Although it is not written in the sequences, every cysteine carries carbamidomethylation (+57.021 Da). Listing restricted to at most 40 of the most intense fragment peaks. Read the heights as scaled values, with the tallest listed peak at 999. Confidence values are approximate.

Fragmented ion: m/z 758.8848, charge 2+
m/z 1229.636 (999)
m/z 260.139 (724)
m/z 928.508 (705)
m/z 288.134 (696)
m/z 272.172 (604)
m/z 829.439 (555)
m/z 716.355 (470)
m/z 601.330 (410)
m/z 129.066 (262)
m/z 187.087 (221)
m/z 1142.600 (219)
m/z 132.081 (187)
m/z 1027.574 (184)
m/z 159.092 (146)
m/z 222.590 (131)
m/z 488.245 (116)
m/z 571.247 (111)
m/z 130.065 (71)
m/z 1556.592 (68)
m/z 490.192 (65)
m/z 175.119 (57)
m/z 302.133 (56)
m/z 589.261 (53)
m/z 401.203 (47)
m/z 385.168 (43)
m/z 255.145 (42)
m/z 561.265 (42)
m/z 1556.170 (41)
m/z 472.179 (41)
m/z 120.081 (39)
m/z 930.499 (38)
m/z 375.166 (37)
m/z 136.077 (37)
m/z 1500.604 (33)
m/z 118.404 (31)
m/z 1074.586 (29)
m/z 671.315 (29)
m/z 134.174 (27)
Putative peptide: TWSDVVIDISEPR
Chance of being right: 0.99
Mods: none
Theoretical neutral mass: 1515.7569 Da
Intensity explained: 83%
Bond coverage: 10 of 12
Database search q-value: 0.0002
Protein's organism: Verticillium dahliae
Observed mass: 1515.755 Da
Peak labels: 175.119 = y1; 272.172 = y2; 488.245 = y4; 601.330 = y5; 716.355 = y6; 829.439 = y7; 928.508 = y8; 1027.574 = y9; 1142.600 = y10; 1229.636 = y11; 288.134 = b2; 375.166 = b3; 490.192 = b4; 589.261 = b5; 255.145 = y2-NH3; 472.179 = b4-H2O; 571.247 = b5-H2O; 260.139 = a2; 561.265 = a5; 302.133 = internal-SDV; 401.203 = internal-SDVV; 159.092 = imm(W)

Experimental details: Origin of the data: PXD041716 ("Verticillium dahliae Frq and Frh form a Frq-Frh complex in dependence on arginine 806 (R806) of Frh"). The sample was sourced from Verticillium dahliae JR2. The sample: strain: JR2; material: mycelium; medium: simulated xylem medium; time: 2 days; extract: GFP pull-down eluate. Cleaved with trypsin. Measurements were performed with Q Exactive HF as the instrument. The software merged each recognised isotope cluster into one peak at charge 1.